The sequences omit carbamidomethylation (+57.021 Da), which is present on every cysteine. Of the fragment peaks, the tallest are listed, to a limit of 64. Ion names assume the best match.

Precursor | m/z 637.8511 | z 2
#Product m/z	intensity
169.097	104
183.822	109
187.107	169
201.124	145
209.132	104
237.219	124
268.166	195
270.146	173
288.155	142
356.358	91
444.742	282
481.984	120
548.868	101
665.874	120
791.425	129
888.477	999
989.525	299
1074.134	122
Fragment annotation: 791.425 = y8, 888.477 = y9, 444.742 = y9²⁺, 989.525 = y10, 187.107 = b2, 201.124 = y2-NH3, 288.155 = y3-NH3, 169.097 = b2-H2O, 268.166 = b3-H2O, 270.146 = internal TPA
Proposed peptides:
1. VSVTPANSTLSAK [0.90]
Chemical formula: C54H95N15O20
Bond coverage: 4 of 12
From protein: Uncharacterized protein LOC104225093 (LOC104225093, A0A1U7WD41)
Position in protein: 498-510
Neutral mass: 1273.688 Da

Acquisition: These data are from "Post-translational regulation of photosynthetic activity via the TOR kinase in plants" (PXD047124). This one is from Nicotiana benthamiana. Conditions of this sample: material: leaf; treatment: biotin labelling; extract: streptavidin enrichment of biotinylated proteins. Protein digestion was performed with trypsin. The peptide ions were fragmented by HCD; the mass spectrometer was Q Exactive.